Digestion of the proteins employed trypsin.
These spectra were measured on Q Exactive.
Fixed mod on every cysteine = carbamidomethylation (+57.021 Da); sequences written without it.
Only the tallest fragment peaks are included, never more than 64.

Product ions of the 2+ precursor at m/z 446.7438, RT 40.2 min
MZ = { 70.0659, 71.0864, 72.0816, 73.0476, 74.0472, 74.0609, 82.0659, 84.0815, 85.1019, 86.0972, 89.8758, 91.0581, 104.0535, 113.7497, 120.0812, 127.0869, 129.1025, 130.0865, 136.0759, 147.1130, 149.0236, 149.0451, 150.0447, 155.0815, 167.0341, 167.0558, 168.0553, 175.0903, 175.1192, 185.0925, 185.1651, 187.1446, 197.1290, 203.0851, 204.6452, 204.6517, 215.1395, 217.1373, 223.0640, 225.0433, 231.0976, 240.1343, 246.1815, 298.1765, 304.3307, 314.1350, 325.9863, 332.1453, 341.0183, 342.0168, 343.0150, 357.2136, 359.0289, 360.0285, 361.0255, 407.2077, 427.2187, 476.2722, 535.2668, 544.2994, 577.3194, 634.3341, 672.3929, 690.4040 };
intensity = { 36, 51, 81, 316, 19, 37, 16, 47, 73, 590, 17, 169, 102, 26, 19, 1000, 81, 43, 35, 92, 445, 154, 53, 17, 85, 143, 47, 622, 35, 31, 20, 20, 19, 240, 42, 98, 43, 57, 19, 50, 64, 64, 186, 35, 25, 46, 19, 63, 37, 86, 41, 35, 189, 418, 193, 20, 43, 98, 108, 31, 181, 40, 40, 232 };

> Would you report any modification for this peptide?
No, none.

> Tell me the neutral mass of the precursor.
The expression (m/z − 1.00728) × 2 evaluates to 891.473 Da.

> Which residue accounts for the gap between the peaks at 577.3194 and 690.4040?
Peak-to-peak difference 113.0846; matches leucine or isoleucine (L/I), residue mass 113.0841.

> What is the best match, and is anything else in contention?
AMLTTEVK
Probability correct: 0.99

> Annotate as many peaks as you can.
147.1130 y1, 246.1815 y2, 476.2722 y4, 577.3194 y5, 690.4040 y6, 203.0851 b2, 129.1025 y1-H2O, 130.0865 y1-NH3, 357.2136 y3-H2O, 672.3929 y6-H2O, 175.0903 a2, 314.1350 internal TTE-H2O, 332.1453 internal TTE, 72.0816 immonium V, 74.0609 immonium T, 84.0815 immonium K-NH3, 86.0972 immonium L/I, 104.0535 immonium M

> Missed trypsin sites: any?
Count: 0.